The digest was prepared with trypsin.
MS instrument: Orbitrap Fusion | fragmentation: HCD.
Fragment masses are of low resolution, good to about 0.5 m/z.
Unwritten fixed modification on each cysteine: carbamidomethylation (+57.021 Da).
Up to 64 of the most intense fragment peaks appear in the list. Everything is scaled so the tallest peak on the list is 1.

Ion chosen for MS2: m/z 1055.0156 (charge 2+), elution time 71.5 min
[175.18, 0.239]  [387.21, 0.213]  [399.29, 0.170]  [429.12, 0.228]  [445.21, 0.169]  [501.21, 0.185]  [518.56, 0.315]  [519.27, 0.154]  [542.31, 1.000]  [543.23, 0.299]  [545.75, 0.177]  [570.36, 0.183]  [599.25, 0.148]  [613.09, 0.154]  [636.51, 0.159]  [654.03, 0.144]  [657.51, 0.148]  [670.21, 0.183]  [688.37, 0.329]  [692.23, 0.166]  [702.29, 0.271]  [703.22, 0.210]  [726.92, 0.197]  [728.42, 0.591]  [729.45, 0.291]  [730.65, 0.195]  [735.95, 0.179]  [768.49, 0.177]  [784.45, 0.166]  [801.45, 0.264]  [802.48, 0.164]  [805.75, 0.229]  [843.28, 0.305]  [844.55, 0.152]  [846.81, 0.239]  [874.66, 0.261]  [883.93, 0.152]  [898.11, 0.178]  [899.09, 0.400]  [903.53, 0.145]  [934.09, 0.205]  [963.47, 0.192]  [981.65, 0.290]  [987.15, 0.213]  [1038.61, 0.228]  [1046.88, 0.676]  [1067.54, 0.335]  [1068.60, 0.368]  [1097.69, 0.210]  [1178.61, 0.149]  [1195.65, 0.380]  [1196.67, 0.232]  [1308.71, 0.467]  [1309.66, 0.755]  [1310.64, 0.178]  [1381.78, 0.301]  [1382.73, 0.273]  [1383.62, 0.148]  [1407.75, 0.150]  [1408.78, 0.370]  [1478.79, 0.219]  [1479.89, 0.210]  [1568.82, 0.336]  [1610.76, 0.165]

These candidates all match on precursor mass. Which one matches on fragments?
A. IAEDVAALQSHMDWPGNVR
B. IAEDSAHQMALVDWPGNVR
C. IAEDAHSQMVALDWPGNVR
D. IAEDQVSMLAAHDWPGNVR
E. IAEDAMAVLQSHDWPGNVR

Option E. The b and y ion matches total 11 for A, 9 for B, 10 for C, 12 for D and 17 for E.

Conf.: 0.99
Assignments:
m/z 175.18: y1
m/z 429.12: b4
m/z 445.21: y4
m/z 542.31: y5
m/z 543.23: y5 isotope
m/z 702.29: b7
m/z 728.42: y6
m/z 729.45: y6 isotope
m/z 784.45: b14++ or b8-NH3
m/z 801.45: b8
m/z 802.48: b8 isotope
m/z 843.28: y7
m/z 1046.88: prec-NH3++
m/z 1067.54: y9
m/z 1178.61: y10-NH3
m/z 1195.65: y10
m/z 1196.67: y10 isotope
m/z 1308.71: y11
m/z 1381.78: b13
m/z 1382.73: b13 isotope
m/z 1407.75: y12
m/z 1478.79: y13
m/z 1479.89: y13 isotope